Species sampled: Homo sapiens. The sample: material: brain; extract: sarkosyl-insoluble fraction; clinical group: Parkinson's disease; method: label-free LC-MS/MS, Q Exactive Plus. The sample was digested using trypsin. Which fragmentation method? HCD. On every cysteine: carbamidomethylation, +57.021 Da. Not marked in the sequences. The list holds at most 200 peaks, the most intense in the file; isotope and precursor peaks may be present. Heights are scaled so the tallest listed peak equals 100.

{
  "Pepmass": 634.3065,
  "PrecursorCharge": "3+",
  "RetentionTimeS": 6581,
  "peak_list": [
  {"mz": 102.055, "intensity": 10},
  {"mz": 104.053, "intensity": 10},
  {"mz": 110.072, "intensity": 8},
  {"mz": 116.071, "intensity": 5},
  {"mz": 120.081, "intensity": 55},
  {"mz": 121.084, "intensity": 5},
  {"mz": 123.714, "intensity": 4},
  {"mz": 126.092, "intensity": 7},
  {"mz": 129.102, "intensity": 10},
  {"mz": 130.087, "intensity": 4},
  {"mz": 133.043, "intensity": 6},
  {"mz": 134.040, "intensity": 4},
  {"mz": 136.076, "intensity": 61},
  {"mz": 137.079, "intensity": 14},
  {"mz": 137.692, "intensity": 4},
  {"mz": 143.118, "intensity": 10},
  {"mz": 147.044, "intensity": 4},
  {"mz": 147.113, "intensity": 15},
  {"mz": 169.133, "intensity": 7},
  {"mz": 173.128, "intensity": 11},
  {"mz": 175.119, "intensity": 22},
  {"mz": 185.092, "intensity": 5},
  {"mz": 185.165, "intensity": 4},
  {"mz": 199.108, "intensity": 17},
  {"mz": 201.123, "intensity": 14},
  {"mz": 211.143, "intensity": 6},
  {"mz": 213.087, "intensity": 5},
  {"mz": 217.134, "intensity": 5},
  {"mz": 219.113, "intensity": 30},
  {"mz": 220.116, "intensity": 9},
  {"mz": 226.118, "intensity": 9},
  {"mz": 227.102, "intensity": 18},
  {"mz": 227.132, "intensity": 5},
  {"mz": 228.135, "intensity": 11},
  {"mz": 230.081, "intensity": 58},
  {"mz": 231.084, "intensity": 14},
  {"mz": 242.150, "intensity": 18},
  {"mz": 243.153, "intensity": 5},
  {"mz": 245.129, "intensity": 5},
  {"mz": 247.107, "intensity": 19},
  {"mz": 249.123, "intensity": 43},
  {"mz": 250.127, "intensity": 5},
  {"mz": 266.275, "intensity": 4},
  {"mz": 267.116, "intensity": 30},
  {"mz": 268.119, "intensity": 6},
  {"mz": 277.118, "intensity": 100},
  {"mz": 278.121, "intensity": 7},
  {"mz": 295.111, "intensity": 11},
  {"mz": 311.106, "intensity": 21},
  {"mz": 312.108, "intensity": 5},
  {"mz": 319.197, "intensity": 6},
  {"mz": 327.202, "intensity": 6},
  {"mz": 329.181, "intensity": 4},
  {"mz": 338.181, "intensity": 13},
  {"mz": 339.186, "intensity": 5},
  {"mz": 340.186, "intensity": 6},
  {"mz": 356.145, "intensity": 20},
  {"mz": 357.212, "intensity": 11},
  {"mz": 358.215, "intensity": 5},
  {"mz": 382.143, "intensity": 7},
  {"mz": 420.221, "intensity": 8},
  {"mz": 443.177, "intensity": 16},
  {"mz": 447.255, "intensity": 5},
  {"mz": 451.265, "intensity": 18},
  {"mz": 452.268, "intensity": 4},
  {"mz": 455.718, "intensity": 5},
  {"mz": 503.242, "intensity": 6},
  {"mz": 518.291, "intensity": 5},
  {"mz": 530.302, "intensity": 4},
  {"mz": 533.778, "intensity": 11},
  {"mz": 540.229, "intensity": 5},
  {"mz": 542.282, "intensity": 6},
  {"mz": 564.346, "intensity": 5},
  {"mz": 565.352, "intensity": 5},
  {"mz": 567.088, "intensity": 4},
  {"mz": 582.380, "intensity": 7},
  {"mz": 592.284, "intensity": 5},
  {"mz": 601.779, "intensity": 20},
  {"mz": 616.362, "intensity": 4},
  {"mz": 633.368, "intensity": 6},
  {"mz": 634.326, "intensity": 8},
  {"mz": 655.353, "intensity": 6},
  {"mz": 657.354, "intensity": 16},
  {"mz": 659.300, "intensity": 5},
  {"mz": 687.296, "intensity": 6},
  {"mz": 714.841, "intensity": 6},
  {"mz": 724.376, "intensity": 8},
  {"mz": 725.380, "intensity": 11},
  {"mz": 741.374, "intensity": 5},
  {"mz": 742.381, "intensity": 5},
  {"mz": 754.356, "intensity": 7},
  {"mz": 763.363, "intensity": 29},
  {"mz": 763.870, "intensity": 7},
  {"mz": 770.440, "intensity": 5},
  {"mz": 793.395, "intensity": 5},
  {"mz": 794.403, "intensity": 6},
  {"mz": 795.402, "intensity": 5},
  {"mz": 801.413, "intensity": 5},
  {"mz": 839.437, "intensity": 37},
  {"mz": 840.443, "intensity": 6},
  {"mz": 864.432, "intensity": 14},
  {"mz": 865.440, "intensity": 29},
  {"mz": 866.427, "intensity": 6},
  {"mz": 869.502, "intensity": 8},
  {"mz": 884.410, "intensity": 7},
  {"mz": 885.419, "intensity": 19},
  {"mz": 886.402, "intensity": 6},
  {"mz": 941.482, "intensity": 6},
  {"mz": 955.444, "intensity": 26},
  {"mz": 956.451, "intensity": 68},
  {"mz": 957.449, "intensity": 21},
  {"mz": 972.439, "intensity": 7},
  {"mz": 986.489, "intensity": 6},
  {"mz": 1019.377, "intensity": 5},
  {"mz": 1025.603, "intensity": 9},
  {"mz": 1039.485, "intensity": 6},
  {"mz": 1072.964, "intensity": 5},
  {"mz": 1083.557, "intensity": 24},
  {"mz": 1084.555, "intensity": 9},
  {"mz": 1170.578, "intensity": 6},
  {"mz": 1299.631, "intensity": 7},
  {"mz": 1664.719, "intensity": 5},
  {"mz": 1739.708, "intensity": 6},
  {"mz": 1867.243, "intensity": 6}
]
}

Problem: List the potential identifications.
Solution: FEVPEESPFPSHAQATK (99%)

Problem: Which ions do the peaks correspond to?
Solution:
m/z 147.113: y(1)+
m/z 319.197: y(3)+
m/z 447.255: y(4)+
m/z 518.291: y(5)+
m/z 655.353: y(6)+
m/z 839.437: y(8)+
m/z 420.221: y(8)++
m/z 1083.557: y(10)+
m/z 542.282: y(10)++
m/z 1170.578: y(11)+
m/z 1299.631: y(12)+
m/z 714.841: y(13)++
m/z 763.363: y(14)++
m/z 277.118: b(2)+
m/z 129.102: y(1)-H2O+
m/z 130.087: y(1)-NH3+
m/z 116.071: y(2)-NH3++
m/z 724.376: y(7)-H2O+
m/z 754.356: y(14)-H2O++
m/z 249.123: a(2)+
m/z 356.145: PEE internal
m/z 443.177: PEES internal
m/z 540.229: PEESP internal
m/z 592.284: PSHAQA internal
m/z 687.296: PEESPF internal
m/z 102.055: immonium E
m/z 110.072: immonium H
m/z 120.081: immonium F
m/z 121.084: immonium F isotope
m/z 250.127: a(2)+ isotope
m/z 278.121: b(2)+ isotope
m/z 763.870: y(14)++ isotope
m/z 840.443: y(8)+ isotope
m/z 1084.555: y(10)+ isotope

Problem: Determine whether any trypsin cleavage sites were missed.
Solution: None were missed.

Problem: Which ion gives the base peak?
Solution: Identity of m/z 277.118: b(2)+ - the first 2 residues (FE), charge 1+.

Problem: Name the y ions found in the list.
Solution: y1, y3, y4, y5, y6, y8, y10, y11, y12, y13 and y14.